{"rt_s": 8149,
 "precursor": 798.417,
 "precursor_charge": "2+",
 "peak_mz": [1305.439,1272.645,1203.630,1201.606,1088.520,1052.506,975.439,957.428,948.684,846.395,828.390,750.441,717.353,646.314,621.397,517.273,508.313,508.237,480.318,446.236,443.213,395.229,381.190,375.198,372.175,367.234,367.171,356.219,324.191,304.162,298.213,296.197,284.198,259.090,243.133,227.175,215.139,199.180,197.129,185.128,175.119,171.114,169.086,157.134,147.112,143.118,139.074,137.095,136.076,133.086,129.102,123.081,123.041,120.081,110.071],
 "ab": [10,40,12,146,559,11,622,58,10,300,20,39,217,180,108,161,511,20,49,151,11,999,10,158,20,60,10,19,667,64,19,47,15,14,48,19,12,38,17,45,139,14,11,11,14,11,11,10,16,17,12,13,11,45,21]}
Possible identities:
  (pyro)-QIVALLEEAEAAAER	very strong, 99%
Calculated monoisotopic mass: 1594.8203 Da | From protein: Coiled-coil protein (GL50803_00113677, A0A644F1V6) | Observed mass: 1594.819 Da | Order not fixed by the main ion series: Q1-V3
Assignments:
175.119 y1
304.162 y2
375.198 y3
446.236 y4
517.273 y5
646.314 y6
717.353 y7
846.395 y8
975.439 y9
1088.520 y10
1201.606 y11
1272.645 y12
324.191 b3
395.229 b4
508.313 b5
621.397 b6
750.441 b7
828.390 y8-H2O
957.428 y9-H2O
1203.630 b12-H2O
197.129 a2
296.197 a3
367.234 a4
480.318 a5
143.118 internal VA-CO
157.134 internal AL-CO
171.114 internal VA
185.128 internal AL
199.180 internal LL-CO
215.139 internal LE-CO
227.175 internal LL
243.133 internal LE
259.090 internal EE
284.198 internal IVA
298.213 internal ALL
356.219 internal LLE
372.175 internal LEE
443.213 internal LEEA

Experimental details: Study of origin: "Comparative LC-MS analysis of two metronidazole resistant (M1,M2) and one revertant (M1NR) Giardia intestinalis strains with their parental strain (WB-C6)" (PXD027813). The sample is from Giardia lamblia ATCC 50803. Experimental condition: material: trophozoite cells; medium: TYI-S-33; strain: WB-C6; genotype: parental, metronidazole sensitive. The proteins underwent trypsin digestion. MS/MS on Q Exactive Plus, fragmentation by HCD.